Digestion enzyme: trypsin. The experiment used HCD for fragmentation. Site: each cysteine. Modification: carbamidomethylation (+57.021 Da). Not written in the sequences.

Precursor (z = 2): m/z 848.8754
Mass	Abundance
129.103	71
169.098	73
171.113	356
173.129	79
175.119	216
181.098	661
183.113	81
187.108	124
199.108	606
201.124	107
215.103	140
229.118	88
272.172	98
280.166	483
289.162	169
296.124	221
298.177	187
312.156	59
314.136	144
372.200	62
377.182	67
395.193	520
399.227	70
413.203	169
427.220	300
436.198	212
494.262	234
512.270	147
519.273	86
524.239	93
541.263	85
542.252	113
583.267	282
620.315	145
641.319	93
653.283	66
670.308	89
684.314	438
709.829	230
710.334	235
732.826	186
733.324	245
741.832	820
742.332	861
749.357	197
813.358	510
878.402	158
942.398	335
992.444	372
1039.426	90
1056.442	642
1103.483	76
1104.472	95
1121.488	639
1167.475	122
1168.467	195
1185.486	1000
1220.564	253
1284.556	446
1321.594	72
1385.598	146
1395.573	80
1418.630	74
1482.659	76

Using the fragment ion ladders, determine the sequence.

In neutral form, the 2+ precursor at m/z 848.8754 has a mass of 1695.736 Da.

y ladder, starting at 19.018 for water plus a proton, read from the C-terminus:
y1 175.119: +156.101 = R
y2 289.162: +114.043 = N
y3 436.198: +147.036 = M(+15.99)
y4 583.267: +147.069 = F
y5 684.314: +101.047 = T
y6 813.358: +129.044 = E
y7 942.398: +129.040 = E
y8 1056.442: +114.044 = N
y9 1185.486: +129.044 = E
y10 1284.556: +99.070 = V
y11 1385.598: +101.042 = T
y12 1482.659: +97.061 = P
Gap between the last y ion and the whole peptide (MH+): 214.08 = a gap that may be D + V (this step gives no order)

The b ladder begins at 1.007 (a proton) and is read from the N-terminus:
b2 215.103: +214.096 = a gap that may be D + V (this step gives no order)
b3 312.156: +97.053 = P
b4 413.203: +101.047 = T
b5 512.270: +99.067 = V
b6 641.319: +129.049 = E

That gives <214.096>PTVENEETFM(ox)NR; these steps do not settle the rest.

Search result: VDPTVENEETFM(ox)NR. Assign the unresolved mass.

Gap 214.096 -> VD (214.095)
The peptide's calculated mass is 1695.741 Da.

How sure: 99%
Peak assignments: {"171.113": "internal-PT-CO", "173.129": "internal-TV-CO", "175.119": "y(1)+", "181.098": "internal-PT-H2O", "183.113": "internal-TV-H2O", "187.108": "a(2)+", "199.108": "internal-PT", "201.124": "internal-TV", "215.103": "b(2)+", "229.118": "internal-VE", "280.166": "internal-PTV-H2O", "289.162": "y(2)+", "296.124": "internal-DPT-H2O", "298.177": "internal-PTV", "312.156": "b(3)+", "314.136": "internal-DPT", "372.200": "y(3)-CH4SO+", "395.193": "b(4)-H2O+", "413.203": "b(4)+", "427.220": "internal-PTVE", "436.198": "y(3)+", "494.262": "b(5)-H2O+", "512.270": "b(5)+", "541.263": "internal-PTVEN", "583.267": "y(4)+", "620.315": "y(5)-CH4SO+", "641.319": "b(6)+", "670.308": "internal-PTVENE", "684.314": "y(5)+", "709.829": "y(12)-CH4SO++", "710.334": "y(12)-CH4SO++ isotope", "732.826": "y(12)-H2O++", "733.324": "y(12)-NH3++", "741.832": "y(12)++", "742.332": "y(12)++ isotope", "749.357": "y(6)-CH4SO+", "813.358": "y(6)+", "878.402": "y(7)-CH4SO+", "942.398": "y(7)+", "992.444": "y(8)-CH4SO+", "1039.426": "y(8)-NH3+", "1056.442": "y(8)+", "1121.488": "y(9)-CH4SO+", "1167.475": "y(9)-H2O+", "1168.467": "y(9)-NH3+", "1185.486": "y(9)+", "1220.564": "y(10)-CH4SO+", "1284.556": "y(10)+", "1385.598": "y(11)+", "1482.659": "y(12)+"}